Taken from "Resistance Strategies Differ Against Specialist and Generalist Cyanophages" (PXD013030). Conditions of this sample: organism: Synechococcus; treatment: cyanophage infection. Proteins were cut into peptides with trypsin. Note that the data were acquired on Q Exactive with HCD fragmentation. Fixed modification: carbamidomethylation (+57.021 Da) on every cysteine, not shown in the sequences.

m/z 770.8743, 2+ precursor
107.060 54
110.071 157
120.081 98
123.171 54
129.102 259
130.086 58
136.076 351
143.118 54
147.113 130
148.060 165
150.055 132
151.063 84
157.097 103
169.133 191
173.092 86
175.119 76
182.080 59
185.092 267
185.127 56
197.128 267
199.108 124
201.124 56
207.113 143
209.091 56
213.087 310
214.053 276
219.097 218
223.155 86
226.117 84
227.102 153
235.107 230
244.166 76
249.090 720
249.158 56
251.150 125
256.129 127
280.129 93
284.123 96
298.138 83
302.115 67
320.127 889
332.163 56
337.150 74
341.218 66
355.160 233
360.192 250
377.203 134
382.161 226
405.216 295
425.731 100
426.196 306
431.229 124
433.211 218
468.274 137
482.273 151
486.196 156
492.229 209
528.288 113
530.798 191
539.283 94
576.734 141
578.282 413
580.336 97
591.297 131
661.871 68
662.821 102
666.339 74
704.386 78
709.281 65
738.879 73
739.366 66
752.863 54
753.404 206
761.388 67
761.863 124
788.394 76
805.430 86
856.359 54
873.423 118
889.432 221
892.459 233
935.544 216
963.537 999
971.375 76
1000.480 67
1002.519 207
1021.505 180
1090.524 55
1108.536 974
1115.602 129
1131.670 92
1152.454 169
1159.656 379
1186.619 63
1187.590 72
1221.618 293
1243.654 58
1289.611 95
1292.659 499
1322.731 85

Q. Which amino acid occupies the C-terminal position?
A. Lysine [K].

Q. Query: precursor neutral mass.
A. In daltons, 1539.734, from (m/z − 1.00728) × 2.

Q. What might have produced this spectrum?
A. TM(ox)AISESTLVDTEK (confidence 0.99)

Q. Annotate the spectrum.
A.
129.102	y1-H2O
130.086	y1-NH3
147.113	y1
185.092	b2-CH4SO
249.090	b2
256.129	b3-CH4SO
302.115	b3-H2O
320.127	b3
332.163	int(M(ox)AI)
377.203	y3
405.216	a4
433.211	b4
492.229	y4
591.297	y5
704.386	y6
738.879	p-CH4SO++
761.863	p-H2O++
805.430	y7
892.459	y8
1021.505	y9
1090.524	y10-H2O
1108.536	y10
1221.618	y11
1292.659	y12

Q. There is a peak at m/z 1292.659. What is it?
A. The peak at m/z 1292.659 belongs to y12, i.e. the last 12 residues (AISESTLVDTEK), charge 1+.

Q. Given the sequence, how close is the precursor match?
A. The expected m/z is 770.8742, making the error +0.2 ppm.

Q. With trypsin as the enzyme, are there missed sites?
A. No missed cleavages.